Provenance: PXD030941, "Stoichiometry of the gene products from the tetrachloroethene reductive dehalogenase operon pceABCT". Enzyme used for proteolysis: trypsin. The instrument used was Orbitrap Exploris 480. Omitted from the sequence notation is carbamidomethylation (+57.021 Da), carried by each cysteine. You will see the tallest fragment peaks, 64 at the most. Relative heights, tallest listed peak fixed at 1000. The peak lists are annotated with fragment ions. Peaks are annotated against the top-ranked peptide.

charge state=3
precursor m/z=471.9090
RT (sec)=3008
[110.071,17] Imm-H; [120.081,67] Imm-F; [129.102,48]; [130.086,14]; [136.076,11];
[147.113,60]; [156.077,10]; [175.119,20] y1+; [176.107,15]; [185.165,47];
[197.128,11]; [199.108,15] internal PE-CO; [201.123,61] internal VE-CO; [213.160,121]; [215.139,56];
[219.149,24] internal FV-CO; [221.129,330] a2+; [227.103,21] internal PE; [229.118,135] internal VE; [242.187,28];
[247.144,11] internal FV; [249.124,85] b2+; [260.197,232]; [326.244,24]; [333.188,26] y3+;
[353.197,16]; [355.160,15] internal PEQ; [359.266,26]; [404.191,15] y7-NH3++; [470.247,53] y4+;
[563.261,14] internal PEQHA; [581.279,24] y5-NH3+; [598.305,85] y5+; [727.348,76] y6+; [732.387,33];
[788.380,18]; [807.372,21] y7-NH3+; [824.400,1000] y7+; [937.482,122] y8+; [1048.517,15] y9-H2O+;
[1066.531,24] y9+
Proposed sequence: TFVEIPEQHASR, probability 99%
Chemical formula: C62H96N18O20
Error: +0.2 ppm
Share of listed intensity explained: 75%
Backbone bonds with an ion: 9 of 11
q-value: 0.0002
Precursor neutral mass: 1412.705 Da
Peptide ends: one end was not made by the enzyme
Order not fixed by the main ion series: T1-F2, A10-S11